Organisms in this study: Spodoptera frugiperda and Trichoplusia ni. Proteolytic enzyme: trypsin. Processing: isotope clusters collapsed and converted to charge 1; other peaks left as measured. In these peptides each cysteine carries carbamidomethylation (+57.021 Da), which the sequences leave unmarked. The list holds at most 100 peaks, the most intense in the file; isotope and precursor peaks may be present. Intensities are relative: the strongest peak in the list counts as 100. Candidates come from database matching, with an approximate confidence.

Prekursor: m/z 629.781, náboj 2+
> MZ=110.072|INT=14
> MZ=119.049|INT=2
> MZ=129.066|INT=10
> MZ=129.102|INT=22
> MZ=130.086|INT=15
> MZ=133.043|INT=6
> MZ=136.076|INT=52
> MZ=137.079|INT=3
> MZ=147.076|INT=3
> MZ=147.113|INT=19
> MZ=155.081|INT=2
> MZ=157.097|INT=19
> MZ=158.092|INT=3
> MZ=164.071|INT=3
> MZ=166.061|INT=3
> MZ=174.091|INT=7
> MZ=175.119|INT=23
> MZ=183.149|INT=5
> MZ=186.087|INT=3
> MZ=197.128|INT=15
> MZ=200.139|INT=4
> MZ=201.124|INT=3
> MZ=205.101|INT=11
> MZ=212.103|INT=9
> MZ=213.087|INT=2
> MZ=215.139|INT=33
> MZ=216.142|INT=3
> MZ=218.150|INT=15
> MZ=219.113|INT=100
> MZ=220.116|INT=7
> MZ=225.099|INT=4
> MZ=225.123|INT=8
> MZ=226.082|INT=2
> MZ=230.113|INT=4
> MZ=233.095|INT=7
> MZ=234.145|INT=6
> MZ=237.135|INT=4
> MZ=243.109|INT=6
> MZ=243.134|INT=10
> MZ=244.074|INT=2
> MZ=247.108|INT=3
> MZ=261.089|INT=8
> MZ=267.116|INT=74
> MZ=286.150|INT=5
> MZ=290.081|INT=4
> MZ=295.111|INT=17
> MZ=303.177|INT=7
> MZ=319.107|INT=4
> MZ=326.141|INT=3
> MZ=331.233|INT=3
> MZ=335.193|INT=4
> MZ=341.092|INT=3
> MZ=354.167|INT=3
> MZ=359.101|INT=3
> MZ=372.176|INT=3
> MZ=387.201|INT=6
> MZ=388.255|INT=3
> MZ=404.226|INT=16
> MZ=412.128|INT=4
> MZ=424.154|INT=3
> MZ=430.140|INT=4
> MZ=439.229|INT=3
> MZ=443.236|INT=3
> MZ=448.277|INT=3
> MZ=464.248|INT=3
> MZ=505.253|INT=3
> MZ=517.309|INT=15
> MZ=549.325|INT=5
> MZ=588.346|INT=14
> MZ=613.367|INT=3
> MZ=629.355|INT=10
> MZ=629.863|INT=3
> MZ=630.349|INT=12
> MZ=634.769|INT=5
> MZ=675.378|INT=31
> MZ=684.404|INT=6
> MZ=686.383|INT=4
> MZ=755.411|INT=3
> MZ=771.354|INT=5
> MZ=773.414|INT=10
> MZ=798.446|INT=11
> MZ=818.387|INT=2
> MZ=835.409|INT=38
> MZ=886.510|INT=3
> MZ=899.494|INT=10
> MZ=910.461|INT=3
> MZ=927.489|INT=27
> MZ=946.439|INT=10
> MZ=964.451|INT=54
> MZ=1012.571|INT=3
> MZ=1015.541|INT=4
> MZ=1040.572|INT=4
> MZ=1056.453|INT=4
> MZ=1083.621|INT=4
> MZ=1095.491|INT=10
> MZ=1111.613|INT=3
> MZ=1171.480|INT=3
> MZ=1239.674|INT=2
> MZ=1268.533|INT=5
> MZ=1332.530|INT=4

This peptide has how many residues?
The peptide has 10 residues.

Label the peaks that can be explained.
y1 +R 175.119, y2 +Q 303.177, y3 +T 404.226, y4 +L 517.309, y5 +A 588.346, y6 +S 675.378, y7 +C 835.409, y8 +E 964.451, y9 +M 1095.491, b2 +YM 295.111, b3 +E 424.154, y1-NH3 158.092, y2-NH3 286.150, y3-NH3 387.201, y7-NH3 818.387, y8-H2O 946.439, a2 267.116, internal-CSA 319.107, imm(C(cam)) 133.043, imm(Y) 136.076, imm(Y) iso1 137.079

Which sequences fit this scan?
1. YMECSALTQR, 99%

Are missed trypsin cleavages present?
None present.